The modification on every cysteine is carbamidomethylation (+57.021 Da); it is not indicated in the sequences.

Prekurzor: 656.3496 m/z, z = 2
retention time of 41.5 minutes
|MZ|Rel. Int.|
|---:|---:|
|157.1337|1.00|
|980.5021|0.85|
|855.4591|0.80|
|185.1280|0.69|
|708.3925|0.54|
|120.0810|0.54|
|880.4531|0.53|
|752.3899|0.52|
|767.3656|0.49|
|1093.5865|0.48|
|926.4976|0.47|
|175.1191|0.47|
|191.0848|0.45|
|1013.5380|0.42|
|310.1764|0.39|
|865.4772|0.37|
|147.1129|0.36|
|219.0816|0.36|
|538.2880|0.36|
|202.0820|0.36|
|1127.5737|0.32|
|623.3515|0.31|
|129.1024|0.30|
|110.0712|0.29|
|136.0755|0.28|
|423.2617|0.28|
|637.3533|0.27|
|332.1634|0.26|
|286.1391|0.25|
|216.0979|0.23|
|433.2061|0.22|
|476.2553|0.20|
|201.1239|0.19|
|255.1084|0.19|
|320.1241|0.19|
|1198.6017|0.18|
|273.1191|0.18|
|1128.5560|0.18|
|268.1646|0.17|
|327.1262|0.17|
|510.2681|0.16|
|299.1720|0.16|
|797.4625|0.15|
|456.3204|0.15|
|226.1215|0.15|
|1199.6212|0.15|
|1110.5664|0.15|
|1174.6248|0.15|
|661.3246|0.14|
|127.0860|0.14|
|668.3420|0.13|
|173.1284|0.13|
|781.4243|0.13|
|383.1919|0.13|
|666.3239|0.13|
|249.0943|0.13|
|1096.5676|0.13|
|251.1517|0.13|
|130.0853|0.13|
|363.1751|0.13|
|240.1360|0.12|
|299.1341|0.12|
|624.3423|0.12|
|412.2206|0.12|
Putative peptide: LANSAFAVDLYK
Posterior probability: 0.99
PTMs: none
Explained intensity: 45%
Bond coverage: 11 of 11
Source protein: Serpin B5 (SERPINB5, A0A3Q1NF64)
Position in protein: 50-61
Marked peaks: 147.1129 y1, 310.1764 y2, 423.2617 y3, 538.2880 y4, 637.3533 y5, 708.3925 y6, 855.4591 y7, 926.4976 y8, 1013.5380 y9, 1127.5737 y10, 1198.6017 y11, 185.1280 b2, 299.1720 b3, 129.1024 y1-H2O, 130.0853 y1-NH3, 157.1337 a2, 255.1084 ANS-H2O internal, 273.1191 ANS internal, 286.1391 AVD internal, 433.2061 FAVD internal, 120.0810 imm. F, 136.0755 imm. Y

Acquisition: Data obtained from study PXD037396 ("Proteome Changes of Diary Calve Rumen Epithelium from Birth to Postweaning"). Species of origin: Bos taurus. Conditions of this sample: strain: Holstein; material: rumen epithelium. Digested with trypsin. Data were collected with HCD fragmentation on Q Exactive HF.